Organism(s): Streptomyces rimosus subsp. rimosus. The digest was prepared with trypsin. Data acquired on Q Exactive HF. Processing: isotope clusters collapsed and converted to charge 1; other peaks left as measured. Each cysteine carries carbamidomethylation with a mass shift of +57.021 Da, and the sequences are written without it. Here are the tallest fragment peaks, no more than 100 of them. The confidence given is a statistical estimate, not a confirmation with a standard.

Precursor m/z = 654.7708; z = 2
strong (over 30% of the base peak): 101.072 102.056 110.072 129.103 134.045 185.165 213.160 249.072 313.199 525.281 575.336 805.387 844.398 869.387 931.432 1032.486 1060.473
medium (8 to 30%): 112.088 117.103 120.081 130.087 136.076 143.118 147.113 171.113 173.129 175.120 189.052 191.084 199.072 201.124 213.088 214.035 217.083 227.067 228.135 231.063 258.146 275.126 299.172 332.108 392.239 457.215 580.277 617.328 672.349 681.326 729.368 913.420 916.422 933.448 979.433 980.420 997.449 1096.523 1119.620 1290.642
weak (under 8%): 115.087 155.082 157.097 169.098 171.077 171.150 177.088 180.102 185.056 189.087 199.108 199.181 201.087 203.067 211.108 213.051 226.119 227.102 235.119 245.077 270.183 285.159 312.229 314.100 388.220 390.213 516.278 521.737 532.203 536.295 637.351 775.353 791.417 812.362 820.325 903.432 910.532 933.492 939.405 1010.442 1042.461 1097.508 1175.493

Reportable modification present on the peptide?
No modification to report.

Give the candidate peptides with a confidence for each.
1) GVRPDFGDSEDD	confident, 99%

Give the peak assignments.
102.056 -> imm(E), 112.088 -> imm(R-NH3), 120.081 -> imm(F), 129.103 -> a2, 134.045 -> y1, 157.097 -> b2, 231.063 -> y2-H2O, 249.072 -> y2, 313.199 -> b3, 314.100 -> internal DSE-H2O, 332.108 -> internal DSE, 392.239 -> b4-H2O, 457.215 -> b9-H2O 2+, 521.737 -> b10-H2O 2+, 525.281 -> b5, 532.203 -> internal PDFGD, 672.349 -> b6, 729.368 -> b7, 844.398 -> b8, 903.432 -> a9, 913.420 -> b9-H2O, 931.432 -> b9, 1042.461 -> b10-H2O, 1060.473 -> b10, 1175.493 -> b11

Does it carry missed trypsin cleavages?
Missed cleavages: none.

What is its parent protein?
Acetolactate synthase (ilvB2, A0ABY3YXL5), residues 611 to 622.